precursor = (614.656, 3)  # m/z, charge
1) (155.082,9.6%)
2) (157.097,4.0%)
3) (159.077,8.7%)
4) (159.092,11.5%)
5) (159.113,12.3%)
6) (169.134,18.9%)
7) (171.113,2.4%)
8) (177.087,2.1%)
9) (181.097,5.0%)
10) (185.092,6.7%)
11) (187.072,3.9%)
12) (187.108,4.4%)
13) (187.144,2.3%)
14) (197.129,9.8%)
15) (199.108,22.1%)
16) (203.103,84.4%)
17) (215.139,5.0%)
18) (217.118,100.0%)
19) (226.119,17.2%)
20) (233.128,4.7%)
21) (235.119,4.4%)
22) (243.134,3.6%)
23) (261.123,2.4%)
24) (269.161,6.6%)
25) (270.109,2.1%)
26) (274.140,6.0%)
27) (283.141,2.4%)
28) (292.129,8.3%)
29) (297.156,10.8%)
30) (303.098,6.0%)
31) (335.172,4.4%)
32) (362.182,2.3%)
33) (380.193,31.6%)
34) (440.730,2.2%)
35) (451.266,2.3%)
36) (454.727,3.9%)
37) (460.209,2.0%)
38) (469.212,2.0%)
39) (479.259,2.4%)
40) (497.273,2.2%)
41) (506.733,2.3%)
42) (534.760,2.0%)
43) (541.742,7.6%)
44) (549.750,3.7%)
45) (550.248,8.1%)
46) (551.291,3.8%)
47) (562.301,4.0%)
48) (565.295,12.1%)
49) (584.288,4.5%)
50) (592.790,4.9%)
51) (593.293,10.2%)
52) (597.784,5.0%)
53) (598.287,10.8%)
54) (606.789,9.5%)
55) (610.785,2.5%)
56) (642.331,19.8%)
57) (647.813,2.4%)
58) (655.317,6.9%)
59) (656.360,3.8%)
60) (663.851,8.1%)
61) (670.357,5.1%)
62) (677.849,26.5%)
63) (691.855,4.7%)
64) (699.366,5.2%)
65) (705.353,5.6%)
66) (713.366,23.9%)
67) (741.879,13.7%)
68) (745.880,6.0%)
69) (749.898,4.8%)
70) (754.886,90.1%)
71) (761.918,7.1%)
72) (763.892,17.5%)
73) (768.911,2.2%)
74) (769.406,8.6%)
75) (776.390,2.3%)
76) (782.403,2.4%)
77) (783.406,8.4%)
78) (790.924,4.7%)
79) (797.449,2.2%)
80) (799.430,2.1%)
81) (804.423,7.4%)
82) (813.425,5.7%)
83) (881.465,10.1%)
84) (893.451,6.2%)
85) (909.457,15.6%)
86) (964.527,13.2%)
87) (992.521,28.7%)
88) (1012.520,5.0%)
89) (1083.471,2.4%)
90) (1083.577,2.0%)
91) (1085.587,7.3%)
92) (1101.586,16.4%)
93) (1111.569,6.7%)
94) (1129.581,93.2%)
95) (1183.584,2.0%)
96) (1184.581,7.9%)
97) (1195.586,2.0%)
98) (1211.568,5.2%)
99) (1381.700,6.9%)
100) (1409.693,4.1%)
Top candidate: ELYRPSFVHPGAATVPT
Estimated confidence: 99%
Modifications: none | Chemical formula: C85H128N22O24 | Monoisotopic mass: 1840.9472 Da | Intensity explained: 55% | Taxon: Mus musculus | Neutral mass: 1840.946 Da | Residues whose order the peaks leave open: E1-L2, Y3-R4, P5-F7, P10-G11, P16-T17
Fragment matches:
155.082  int PG
157.097  int PS-CO
169.134  int VP-CO
185.092  int PS
197.129  int VP
199.108  y2-H2O
215.139  a2
217.118  y2
226.119  int PGA
235.119  int HP
243.134  b2
297.156  int PGAA
497.273  int PGAATV
562.301  b4
565.295  b9 2+
642.331  b11 2+
677.849  b12 2+
713.366  b13 2+
754.886  b14-H2O 2+
763.892  b14 2+
804.423  b15-H2O 2+
813.425  b15 2+
893.451  b7
964.527  a8
992.521  b8
1101.586  a9
1111.569  b9-H2O
1129.581  b9

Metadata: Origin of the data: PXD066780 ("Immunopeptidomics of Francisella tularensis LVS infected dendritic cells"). There was no protease digestion in this experiment. Data acquired on Q Exactive.